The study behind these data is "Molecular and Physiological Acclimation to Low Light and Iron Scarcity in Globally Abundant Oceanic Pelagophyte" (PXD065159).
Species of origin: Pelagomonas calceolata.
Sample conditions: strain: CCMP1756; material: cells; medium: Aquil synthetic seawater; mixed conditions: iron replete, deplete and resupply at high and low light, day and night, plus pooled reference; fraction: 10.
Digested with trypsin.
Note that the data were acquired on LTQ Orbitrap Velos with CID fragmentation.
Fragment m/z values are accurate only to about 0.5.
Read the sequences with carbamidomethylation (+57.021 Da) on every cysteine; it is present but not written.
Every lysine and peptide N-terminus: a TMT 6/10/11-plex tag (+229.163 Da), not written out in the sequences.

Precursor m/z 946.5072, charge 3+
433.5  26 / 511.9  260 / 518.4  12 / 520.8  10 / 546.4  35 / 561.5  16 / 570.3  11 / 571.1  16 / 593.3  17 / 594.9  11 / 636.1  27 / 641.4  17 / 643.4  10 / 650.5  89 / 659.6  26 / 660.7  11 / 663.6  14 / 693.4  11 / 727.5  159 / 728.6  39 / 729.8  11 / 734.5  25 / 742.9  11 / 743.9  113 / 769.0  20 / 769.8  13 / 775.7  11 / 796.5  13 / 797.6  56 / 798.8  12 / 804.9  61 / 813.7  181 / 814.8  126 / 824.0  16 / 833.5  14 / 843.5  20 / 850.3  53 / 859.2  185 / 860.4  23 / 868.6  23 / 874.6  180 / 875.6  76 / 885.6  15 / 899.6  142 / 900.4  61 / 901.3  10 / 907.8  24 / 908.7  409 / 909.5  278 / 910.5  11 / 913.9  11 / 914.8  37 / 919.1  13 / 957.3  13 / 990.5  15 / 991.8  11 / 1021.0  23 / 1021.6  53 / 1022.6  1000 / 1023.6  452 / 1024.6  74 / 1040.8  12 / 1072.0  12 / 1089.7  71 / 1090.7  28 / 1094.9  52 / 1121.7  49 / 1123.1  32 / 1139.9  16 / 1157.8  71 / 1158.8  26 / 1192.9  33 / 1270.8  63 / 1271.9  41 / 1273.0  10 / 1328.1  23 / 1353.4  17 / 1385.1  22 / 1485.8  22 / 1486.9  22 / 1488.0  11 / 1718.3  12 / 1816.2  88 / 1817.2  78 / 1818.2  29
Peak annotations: [(433.5, "y2"), (511.9, "y8++"), (650.5, "y4"), (727.5, "b5 or y12++"), (734.5, "b13-H2O++"), (743.9, "b13++"), (797.6, "y5"), (798.8, "y5 M+1"), (850.3, "b15-H2O++"), (859.2, "b15++"), (868.6, "y6"), (874.6, "b6"), (875.6, "b6 M+1"), (899.6, "b16-H2O++"), (908.7, "b16++"), (1022.6, "y8"), (1023.6, "y8 M+1"), (1094.9, "b20++"), (1121.7, "y9"), (1157.8, "b9"), (1158.8, "b9 M+1"), (1270.8, "b10"), (1271.9, "b10 M+1"), (1485.8, "b13"), (1486.9, "b13 M+1"), (1816.2, "b16"), (1817.2, "b16 M+1")]
Rank 1: VVDAIFPSVLGGTCAVPGAFGCGK 99%
Modifications: only the fixed ones
Elemental formula: C122[13C]8H207N29[15N]2O35S2
Calculated monoisotopic mass: 2836.5021 Da
Error: -0.8 ppm
Bonds covered: 10 of 23
Source protein: H(+)-transporting two-sector ATPase (PECAL_1P32210, A0A8J2WTM8)
Position in protein: 235-258